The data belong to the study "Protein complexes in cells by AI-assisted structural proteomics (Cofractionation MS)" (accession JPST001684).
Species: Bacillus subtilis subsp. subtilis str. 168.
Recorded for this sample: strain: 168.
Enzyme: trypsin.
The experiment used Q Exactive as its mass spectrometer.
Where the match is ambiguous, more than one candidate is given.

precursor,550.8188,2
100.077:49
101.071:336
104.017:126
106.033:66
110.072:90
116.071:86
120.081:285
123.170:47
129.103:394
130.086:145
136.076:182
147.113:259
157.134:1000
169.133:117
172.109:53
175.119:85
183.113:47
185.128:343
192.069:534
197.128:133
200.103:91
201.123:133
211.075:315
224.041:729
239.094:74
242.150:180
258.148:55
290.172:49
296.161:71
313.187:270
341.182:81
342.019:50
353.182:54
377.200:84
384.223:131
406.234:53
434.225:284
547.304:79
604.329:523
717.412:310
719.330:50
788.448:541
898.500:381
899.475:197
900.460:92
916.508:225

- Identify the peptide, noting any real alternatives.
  {"ALQALGLGSE(+14.02)K": "very likely, 90%"}

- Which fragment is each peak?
  Q immonium (101.07), y1-18 (129.10), y1-17 (130.09), y1 (147.11), a2 (157.13), int(QA-28) (172.11), b2 (185.13), int(QA) (200.10), int(LQ) (242.15), y2 (290.17), b3-17 (296.16), b3 (313.19), y3 (377.20), b4 (384.22), y4 (434.23), y5 (547.30), y6 (604.33), y7 (717.41), y8 (788.45), y9-18 (898.50), y9-17 (899.48), y9 (916.51)

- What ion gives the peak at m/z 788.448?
  The ion y8 accounts for m/z 788.448: the last 8 residues (ALGLGSEK), charge 1+.

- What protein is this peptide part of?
  Negative regulator of genetic competence ClpC/MecB (clpC, P37571), residues 49 to 59.

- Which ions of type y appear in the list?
  y1, y2, y3, y4, y5, y6, y7, y8 and y9.